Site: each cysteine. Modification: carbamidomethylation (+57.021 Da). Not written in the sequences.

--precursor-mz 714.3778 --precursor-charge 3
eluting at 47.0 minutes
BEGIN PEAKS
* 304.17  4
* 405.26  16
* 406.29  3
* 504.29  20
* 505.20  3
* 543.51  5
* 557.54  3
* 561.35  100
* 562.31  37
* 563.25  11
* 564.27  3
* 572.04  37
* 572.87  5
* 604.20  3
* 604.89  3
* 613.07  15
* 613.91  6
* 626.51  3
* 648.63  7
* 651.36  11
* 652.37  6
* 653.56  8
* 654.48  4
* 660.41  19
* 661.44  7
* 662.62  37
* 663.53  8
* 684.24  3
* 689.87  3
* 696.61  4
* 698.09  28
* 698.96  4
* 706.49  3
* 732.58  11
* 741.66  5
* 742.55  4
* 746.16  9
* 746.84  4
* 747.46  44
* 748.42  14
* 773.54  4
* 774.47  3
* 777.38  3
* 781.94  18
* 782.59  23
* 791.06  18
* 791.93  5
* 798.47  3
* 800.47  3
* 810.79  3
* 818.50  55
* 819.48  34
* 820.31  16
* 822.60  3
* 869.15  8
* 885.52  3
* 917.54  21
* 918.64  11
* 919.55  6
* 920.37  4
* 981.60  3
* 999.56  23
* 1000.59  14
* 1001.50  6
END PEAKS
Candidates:
1. FVPHAVFSNPQVASVGVTER (prob. 99%)
Modified residues: none
Theoretical neutral mass: 2140.1065 Da
Precursor mass error: +2.3 ppm
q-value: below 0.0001
Identified fragments: 304.17: y2, 405.26: y3, 504.29: y4, 561.35: y5, 660.41: y6, 747.46: y7, 818.50: y8, 917.54: y9, 572.04: y11^2+, 746.16: y14^2+, 651.36: b6, 798.47: b7, 885.52: b8, 999.56: b9, 613.07: b11^2+, 662.62: b12^2+, 698.09: b13^2+, 791.06: b15^2+, 869.15: b17^2+, 800.47: y8-H2O, 981.60: b9-H2O, 732.58: b14-H2O^2+, 781.94: b15-H2O^2+, 406.29: y3 isotope, 505.20: y4 isotope, 562.31: y5 isotope, 661.44: y6 isotope, 748.42: y7 isotope, 918.64: y9 isotope, 1000.59: b9 isotope

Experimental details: Sample: Cutibacterium granulosum DSM 20700. The protein sample was treated with trypsin for digestion. Precursors were fragmented using CID; instrument: Orbitrap Fusion Lumos. Fragments were measured at unit resolution, so match them within 0.5 m/z.